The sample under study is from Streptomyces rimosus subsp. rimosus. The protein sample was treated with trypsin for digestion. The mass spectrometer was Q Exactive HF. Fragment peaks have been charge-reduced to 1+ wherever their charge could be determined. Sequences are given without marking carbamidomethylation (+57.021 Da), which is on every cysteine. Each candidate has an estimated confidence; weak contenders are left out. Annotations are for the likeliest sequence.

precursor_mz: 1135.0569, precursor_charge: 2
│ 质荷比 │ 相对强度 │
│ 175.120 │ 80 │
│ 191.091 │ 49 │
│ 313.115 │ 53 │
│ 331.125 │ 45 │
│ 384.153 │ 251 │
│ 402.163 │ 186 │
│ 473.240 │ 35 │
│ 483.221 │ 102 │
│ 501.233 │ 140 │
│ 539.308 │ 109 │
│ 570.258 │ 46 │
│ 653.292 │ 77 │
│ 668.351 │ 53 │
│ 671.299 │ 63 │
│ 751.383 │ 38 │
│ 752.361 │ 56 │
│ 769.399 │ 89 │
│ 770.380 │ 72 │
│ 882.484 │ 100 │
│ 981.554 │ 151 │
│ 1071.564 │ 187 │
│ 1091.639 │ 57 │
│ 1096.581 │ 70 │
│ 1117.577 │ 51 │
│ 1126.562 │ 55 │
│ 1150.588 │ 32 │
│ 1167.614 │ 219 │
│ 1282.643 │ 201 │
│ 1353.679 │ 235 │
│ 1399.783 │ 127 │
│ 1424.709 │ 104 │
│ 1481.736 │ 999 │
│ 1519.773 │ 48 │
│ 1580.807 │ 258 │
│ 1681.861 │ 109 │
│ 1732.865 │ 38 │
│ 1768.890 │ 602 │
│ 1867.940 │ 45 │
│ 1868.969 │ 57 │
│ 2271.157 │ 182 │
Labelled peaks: 175.120 y1+; 313.115 b4-H2O+; 331.125 b4+; 384.153 b5-H2O+; 402.163 b5+; 473.240 a6+; 483.221 b6-H2O+; 501.233 b6+; 539.308 y4+; 570.258 b7-H2O+; 668.351 y5+; 671.299 b8-H2O+; 751.383 y6-H2O+; 769.399 y6+; 770.380 b9-H2O+; 882.484 y7+; 981.554 y8+; 1096.581 y9+; 1150.588 y10-NH3+; 1167.614 y10+; 1282.643 y11+; 1353.679 y12+; 1424.709 y13+; 1481.736 y14+; 1580.807 y15+; 1681.861 y16+; 1768.890 y17+; 1867.940 y18+
First choice: DGGTAVSTVGAADADVLTEHNLR
Match probability: 0.99
Mods: none
Elemental formula: C93H153N29O37
Theoretical neutral mass: 2268.0982 Da
Explained intensity: 82%
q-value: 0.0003
Taxon: Streptomyces rimosus